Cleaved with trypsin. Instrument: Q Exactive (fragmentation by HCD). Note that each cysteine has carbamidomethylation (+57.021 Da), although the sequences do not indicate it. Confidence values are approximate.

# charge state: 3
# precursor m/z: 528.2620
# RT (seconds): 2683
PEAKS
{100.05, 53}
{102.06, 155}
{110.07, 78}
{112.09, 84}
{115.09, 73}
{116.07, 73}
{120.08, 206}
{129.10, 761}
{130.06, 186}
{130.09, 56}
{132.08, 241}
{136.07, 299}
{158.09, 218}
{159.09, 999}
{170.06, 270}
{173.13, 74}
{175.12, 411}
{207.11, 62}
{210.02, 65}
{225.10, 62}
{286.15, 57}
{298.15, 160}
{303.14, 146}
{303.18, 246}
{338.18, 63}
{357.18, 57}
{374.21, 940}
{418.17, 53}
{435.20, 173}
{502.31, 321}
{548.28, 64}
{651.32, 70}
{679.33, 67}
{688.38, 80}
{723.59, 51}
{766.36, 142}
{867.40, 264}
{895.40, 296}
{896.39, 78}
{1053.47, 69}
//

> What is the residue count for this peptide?
Number of residues: 13.

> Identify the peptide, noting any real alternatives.
1. YRDLMSEWKAAGR | 99%

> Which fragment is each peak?
102.06 is immonium E | 112.09 is immonium R-NH3 | 136.07 is immonium Y | 158.09 is y1-NH3 | 159.09 is immonium W | 175.12 is y1 | 286.15 is y3-NH3 | 303.14 is b2-NH3 | 303.18 is y3 | 357.18 is y4-NH3 | 374.21 is y4 | 418.17 is b3-NH3 | 435.20 is b3 | 502.31 is y5 | 548.28 is b4 | 651.32 is a5 | 679.33 is b5 | 688.38 is y6 | 766.36 is b6 | 867.40 is a7 | 895.40 is b7